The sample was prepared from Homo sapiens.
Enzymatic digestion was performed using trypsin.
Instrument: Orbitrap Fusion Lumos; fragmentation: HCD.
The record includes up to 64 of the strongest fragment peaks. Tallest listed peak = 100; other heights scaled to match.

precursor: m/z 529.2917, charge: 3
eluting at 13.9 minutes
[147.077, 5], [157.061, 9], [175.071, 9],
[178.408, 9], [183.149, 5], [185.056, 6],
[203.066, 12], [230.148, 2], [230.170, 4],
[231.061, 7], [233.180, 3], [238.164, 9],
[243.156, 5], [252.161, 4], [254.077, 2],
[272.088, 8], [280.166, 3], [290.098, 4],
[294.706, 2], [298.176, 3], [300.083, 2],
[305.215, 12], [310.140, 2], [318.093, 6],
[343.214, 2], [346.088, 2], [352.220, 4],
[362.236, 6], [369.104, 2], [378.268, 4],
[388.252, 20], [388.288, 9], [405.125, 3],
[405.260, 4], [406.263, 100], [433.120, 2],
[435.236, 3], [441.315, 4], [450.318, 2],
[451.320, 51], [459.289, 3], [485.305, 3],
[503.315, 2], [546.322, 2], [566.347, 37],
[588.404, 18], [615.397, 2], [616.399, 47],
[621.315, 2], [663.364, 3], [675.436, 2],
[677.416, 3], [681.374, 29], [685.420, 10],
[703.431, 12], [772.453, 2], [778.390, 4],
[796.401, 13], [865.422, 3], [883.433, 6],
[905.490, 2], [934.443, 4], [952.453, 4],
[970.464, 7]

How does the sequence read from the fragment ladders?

In neutral form, the 3+ precursor at m/z 529.2917 has a mass of 1584.853 Da.

y-ion ladder, read starting at the C-terminus, from H2O plus a proton (19.018):
y1 451.320: +432.302 = K(+304.21)
y2 566.347: +115.027 = D
y3 681.374: +115.027 = D
y4 796.401: +115.027 = D
y5 883.433: +87.032 = S
y6 970.464: +87.031 = S
Mass difference, last y ion to MH+: 615.40 = a gap, left open

The b-ion series, read from the N-terminus, with a start of 1.007 (one proton):
b1 406.263: +405.256 = T with the terminal +304.21
b2 503.315: +97.052 = P
b3 616.399: +113.084 = L/I
b4 703.431: +87.032 = S
b6 905.490: +202.059 = a gap consistent with A + M, or D + S
Last b ion to whole peptide (MH+, less water): 662.36 = a gap, left open

[TMTpro]-TPISSDDDK[TMTpro], calculated mass 1584.849 Da, is the peptide that was matched. Note that the steps do not separate L from I.

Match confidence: 0.99
Fragment annotation:
  406.263 b1
  451.320 y1
  616.399 b3
  566.347 y2
  681.374 y3
  588.404 a3
  796.401 y4
  203.066 internal-SD
  703.431 b4
  305.215 cleaved tag
  685.420 b4-H2O
  157.061 internal-SS-H2O
  175.071 internal-SS
  272.088 internal-SSD-H2O
  970.464 y6
  231.061 internal-DD
  883.433 y5
  185.056 internal-SD-H2O
  318.093 internal-SDD
  147.077 internal-SS-CO
  378.268 a1
  952.453 y6-H2O
  290.098 internal-SSD
  778.390 y4-H2O
  405.125 internal-SSDD
  663.364 y3-H2O
  298.176 internal-PIS
  485.305 b2-H2O
  865.422 y5-H2O
  280.166 internal-PIS-H2O
  503.315 b2
  346.088 internal-DDD
  675.436 a4
  772.453 b5-H2O
  300.083 internal-SDD-H2O
  433.120 internal-SDDD
  905.490 b6